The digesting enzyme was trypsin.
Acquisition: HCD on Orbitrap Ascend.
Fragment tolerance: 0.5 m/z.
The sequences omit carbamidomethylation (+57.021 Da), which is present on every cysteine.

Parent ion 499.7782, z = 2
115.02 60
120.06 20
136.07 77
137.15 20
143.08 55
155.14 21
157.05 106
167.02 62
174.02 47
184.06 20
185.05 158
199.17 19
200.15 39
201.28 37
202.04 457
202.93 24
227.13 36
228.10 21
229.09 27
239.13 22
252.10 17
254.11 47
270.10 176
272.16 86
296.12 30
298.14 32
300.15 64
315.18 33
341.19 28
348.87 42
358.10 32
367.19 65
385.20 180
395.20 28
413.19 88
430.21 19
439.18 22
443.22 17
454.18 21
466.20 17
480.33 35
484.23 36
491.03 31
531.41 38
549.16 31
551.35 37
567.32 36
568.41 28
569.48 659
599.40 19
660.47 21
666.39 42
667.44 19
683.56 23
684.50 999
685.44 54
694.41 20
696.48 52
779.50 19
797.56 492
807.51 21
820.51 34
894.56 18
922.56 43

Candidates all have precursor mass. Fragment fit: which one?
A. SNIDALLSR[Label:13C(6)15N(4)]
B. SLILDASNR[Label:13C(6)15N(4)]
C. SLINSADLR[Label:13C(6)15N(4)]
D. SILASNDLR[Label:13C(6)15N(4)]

Result: A, SNIDALLSR[Label:13C(6)15N(4)]. Matches among the b and y ions: 9 for A, 4 for B, 6 for C and 6 for D.

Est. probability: 99%
Assigned peaks: 167.02 = y1-H2O; 174.02 = a2; 184.06 = b2-H2O; 185.05 = y1 or b2-NH3; 202.04 = b2; 254.11 = y2-H2O; 272.16 = y2; 298.14 = b3-NH3; 315.18 = b3; 367.19 = y3-H2O; 385.20 = y3; 413.19 = b4-NH3; 430.21 = b4; 480.33 = y4-H2O; 484.23 = b5-NH3; 551.35 = y5-H2O; 569.48 = y5; 666.39 = y6-H2O; 684.50 = y6; 685.44 = y6 M+1; 779.50 = y7-H2O; 797.56 = y7